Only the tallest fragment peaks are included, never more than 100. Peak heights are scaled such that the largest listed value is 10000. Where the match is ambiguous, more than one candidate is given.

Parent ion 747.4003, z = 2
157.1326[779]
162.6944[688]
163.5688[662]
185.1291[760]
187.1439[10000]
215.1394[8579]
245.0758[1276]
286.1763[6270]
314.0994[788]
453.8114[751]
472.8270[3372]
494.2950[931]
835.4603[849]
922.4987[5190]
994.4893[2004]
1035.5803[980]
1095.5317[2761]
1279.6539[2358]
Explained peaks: {"494.2950": "y4", "994.4893": "y8", "1095.5317": "y9", "1279.6539": "y11", "215.1394": "b2", "286.1763": "b3", "187.1439": "a2", "157.1326": "internal-LA-CO", "185.1291": "internal-LA"}
ID: TLALTGQWEALYK
Certainty: strong, 90%
Theoretical neutral mass: 1492.7926 Da; Precursor error: -4.4 ppm; Intensity explained: 70%; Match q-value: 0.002; Order not shown by the fragments: T1-L2, G6-E9, A10-K13

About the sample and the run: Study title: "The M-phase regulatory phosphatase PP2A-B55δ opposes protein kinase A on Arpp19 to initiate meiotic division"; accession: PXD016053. The sample was taken from Xenopus laevis. The digesting enzyme was trypsin. Instrument used: Q Exactive Plus.